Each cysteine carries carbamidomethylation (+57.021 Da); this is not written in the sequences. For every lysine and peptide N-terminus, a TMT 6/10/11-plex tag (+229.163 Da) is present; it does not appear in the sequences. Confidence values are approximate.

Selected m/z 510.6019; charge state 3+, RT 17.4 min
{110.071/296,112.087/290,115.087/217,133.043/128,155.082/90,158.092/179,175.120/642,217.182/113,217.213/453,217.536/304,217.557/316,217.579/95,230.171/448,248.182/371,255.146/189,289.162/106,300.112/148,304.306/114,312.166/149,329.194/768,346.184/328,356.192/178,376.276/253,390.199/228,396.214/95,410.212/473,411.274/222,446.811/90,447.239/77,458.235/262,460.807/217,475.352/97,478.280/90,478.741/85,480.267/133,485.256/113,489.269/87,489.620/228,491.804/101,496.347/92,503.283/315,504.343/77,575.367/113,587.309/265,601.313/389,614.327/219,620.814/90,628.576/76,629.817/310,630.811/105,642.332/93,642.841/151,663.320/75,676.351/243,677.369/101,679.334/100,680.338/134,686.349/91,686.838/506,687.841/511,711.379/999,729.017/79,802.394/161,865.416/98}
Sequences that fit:
#1 CLCRPGVEGPR | 99%
Calculated mass: 1528.7805 Da
Error: +2.2 ppm
Share of listed intensity explained: 47%
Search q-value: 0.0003
From protein: Laminin subunit alpha 3 (Lama3, A0A1B0GWM3)
Protein positions: 505-515
Residues whose order the peaks leave open: G6-V7
What each peak is: 175.120: y1, 329.194: y3, 458.235: y4, 614.327: y6, 711.379: y7, 356.192: y7(2+), 390.199: b1, 503.283: b2, 663.320: b3, 410.212: b4(2+), 601.313: b8(2+), 629.817: b9(2+), 158.092: y1-NH3, 255.146: y2-NH3, 312.166: y3-NH3, 802.394: b4-NH3, 478.741: b6-NH3(2+), 620.814: b9-H2O(2+), 155.082: internal-PG, 112.087: imm R-NH3, 133.043: imm C(cam), 230.171: tag ion

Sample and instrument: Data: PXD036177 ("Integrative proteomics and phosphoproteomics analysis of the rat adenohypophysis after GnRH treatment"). The sample was prepared from Rattus norvegicus. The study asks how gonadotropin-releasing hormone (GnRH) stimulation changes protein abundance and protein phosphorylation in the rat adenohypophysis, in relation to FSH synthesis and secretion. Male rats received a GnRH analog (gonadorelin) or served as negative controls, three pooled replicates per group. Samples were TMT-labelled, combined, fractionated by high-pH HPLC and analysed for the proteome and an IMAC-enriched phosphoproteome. Proteins were subjected to digestion with trypsin. The instrument in this experiment was Q Exactive HF; ions were fragmented by HCD.